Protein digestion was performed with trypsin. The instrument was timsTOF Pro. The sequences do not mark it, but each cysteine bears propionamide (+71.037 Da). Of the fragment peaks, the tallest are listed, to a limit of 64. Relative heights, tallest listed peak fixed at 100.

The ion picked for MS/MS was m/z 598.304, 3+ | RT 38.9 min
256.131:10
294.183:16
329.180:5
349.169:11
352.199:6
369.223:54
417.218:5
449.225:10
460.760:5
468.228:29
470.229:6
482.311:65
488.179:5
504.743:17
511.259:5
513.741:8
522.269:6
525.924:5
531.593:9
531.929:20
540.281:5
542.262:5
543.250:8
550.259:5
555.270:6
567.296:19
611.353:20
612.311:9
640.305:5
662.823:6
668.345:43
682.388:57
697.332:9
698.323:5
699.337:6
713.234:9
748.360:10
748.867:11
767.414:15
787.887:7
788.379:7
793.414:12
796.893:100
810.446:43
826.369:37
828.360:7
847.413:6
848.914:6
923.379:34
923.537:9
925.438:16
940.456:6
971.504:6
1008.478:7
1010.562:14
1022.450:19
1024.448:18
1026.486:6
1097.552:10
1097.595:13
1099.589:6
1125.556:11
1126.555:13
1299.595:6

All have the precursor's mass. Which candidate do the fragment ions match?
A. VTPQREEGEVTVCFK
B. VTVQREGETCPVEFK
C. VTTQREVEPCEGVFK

VTPQREEGEVTVCFK, candidate A.

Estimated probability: 0.99
Ion assignments: 294.183: y2; 449.225: b8++; 468.228: y3; 504.743: b9-H2O++; 513.741: b9++; 531.593: y13+++; 543.250: internal QREE; 567.296: y4; 640.305: internal PQREE; 668.345: y5; 697.332: internal PQREEG; 748.360: y12++; 748.867: y12++ 13C; 767.414: y6; 787.887: y13-H2O++; 788.379: y13-NH3++; 796.893: y13++; 847.413: y14++; 1008.478: b9-H2O; 1026.486: b9; 1125.556: b10; 1126.555: b10 13C